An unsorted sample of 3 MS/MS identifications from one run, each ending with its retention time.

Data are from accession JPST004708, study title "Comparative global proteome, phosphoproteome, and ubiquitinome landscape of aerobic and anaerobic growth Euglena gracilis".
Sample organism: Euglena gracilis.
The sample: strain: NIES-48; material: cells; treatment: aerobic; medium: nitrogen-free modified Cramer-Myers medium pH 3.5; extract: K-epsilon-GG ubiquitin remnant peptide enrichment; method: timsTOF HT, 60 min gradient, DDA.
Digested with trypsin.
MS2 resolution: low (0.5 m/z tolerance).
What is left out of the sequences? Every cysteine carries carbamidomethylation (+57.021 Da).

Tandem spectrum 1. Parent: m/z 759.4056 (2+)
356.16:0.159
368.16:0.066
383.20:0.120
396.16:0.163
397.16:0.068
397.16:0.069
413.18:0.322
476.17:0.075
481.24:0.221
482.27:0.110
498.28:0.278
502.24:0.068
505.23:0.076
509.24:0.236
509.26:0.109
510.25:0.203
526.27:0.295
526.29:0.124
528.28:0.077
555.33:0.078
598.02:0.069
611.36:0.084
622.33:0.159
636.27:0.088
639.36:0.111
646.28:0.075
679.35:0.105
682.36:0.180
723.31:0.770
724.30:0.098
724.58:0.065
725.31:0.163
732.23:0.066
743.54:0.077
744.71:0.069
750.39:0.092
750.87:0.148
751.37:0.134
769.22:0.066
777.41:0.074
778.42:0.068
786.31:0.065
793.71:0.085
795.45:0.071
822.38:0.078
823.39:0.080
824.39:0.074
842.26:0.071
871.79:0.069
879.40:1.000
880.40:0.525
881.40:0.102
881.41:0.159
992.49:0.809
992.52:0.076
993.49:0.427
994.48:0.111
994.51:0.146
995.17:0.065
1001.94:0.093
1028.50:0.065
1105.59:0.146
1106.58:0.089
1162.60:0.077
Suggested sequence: IGANGILGVSMAVCR, confident, 99%
Matched peaks: {"b4": 356.16, "b5-NH3": 396.16, "b5": 413.18, "a6": 498.28, "y4": 505.23, "b6-NH3": 509.24, "b6": 526.27, "a7": 611.36, "b7-NH3": 622.33, "y5": 636.27, "b7": 639.36, "b8-NH3": 679.35, "y6": 723.31, "y6 iso1": 724.30, "precursor-H2O^2": 750.39, "b9-H2O": 777.41, "b9": 795.45, "y7": 822.38, "y8": 879.40, "y8 iso1": 880.40, "y9": 992.49, "y10": 1105.59, "y10 iso1": 1106.58, "y11": 1162.60}
RT: 42.4 min

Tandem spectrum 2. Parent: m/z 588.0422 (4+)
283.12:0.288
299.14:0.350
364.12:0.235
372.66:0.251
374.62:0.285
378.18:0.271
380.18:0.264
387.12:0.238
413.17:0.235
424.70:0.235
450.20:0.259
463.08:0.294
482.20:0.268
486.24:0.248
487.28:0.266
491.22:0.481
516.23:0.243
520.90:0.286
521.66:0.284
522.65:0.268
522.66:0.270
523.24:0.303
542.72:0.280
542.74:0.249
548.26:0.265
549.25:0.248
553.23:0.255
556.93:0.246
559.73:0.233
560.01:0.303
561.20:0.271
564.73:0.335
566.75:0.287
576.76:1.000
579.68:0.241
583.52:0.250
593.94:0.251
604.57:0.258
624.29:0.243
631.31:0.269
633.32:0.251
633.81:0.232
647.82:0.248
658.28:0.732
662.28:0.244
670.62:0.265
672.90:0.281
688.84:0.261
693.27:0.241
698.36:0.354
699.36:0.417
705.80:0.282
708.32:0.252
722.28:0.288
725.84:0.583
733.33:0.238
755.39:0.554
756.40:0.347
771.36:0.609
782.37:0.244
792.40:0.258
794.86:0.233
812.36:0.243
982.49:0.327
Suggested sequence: K(+114.04)HDYLQGQIGNPEGPDKPNK, confident, 99%
Matched peaks: {"b2": 380.18, "b6^2": 450.20, "y4": 486.24, "y9^2": 491.22, "b8^2": 542.72, "y10^2": 548.26, "y16^3": 564.73, "y11^2": 576.76, "y12^2": 633.32, "b4": 658.28, "y6": 698.36, "y14^2": 725.84, "b12^2": 733.33, "y7": 755.39, "y7 iso1": 756.40, "b5": 771.36}
RT: 12.8 min

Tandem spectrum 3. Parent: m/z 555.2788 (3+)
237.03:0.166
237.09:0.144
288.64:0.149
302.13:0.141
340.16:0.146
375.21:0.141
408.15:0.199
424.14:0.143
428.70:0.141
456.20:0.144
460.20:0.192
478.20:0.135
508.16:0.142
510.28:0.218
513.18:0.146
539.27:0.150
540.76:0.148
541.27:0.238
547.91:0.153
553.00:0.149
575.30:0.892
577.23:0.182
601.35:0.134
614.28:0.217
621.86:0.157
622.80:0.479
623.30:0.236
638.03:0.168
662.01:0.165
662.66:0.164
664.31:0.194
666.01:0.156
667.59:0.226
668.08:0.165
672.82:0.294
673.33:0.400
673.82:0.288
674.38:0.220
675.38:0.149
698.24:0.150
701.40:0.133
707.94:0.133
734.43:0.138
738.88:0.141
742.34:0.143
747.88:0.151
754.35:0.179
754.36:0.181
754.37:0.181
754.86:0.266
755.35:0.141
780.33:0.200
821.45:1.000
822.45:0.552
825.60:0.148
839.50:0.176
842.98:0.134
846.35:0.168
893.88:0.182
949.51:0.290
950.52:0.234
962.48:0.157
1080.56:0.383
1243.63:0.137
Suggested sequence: GVYTYMQFVWNKK, confident, 99%
Matched peaks: {"b3-H2O": 302.13, "y8^2": 541.27, "y4": 575.30, "y9^2": 622.80, "y10^2": 673.33, "y5": 674.38, "y11^2": 754.86, "y6": 821.45, "y6 iso1": 822.45, "y7": 949.51, "y8": 1080.56, "y9": 1243.63}
RT: 42.5 min